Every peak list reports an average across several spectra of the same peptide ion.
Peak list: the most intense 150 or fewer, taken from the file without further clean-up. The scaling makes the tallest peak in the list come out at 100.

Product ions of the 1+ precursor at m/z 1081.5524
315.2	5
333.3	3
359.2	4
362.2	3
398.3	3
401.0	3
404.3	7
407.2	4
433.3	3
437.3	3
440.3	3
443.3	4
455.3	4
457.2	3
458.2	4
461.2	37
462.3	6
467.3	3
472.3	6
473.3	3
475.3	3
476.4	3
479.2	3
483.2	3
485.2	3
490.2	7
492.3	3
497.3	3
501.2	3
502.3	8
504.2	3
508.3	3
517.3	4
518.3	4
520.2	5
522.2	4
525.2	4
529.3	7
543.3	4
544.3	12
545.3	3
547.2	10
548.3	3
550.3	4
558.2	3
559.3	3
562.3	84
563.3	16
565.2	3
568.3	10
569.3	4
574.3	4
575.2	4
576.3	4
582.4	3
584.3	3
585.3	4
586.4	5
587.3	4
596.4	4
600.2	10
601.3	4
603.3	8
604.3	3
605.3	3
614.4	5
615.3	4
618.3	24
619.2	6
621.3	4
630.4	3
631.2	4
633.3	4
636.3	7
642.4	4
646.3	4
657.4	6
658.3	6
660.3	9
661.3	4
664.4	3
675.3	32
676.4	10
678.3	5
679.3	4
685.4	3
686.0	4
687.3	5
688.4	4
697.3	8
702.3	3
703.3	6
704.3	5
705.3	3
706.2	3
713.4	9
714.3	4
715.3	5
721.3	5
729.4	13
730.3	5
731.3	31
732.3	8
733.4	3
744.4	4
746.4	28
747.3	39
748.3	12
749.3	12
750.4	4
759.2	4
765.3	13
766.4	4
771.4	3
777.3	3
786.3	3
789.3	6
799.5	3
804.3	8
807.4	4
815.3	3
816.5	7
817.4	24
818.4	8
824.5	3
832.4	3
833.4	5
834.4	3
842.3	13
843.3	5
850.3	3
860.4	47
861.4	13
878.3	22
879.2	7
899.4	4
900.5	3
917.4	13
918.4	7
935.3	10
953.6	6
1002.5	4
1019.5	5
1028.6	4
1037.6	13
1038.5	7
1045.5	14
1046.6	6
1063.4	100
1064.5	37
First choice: YTAAITGAEGK
Est. probability: 0.99
Modifications: none; Elemental formula: C47H76N12O17; Calculated monoisotopic mass: 1080.5451 Da; Explained intensity: 44%; Bond coverage: 8 of 10; Taxon: Escherichia coli; Order not fixed by the main ion series: Y1-T2, G7-A8
Peaks accounted for:
- 461.2: y5
- 562.3: y6
- 675.3: y7
- 746.4: y8
- 817.4: y9
- 749.3: b8
- 878.3: b9
- 935.3: b10
- 544.3: y6-18
- 660.3: b7-18
- 731.3: b8-18
- 860.4: b9-18
- 917.4: b10-18
- 1063.4: precursor-18
- 462.3: y5 M+1
- 545.3: y6-18 M+1
- 563.3: y6 M+1
- 661.3: b7-18 M+1
- 676.4: y7 M+1
- 732.3: b8-18 M+1
- 750.4: b8 M+1
- 818.4: y9 M+1
- 861.4: b9-18 M+1
- 879.2: b9 M+1
- 918.4: b10-18 M+1

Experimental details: Source species: Escherichia coli. The method of fragmentation was CID. Expect fragment mass errors of up to 0.5 m/z.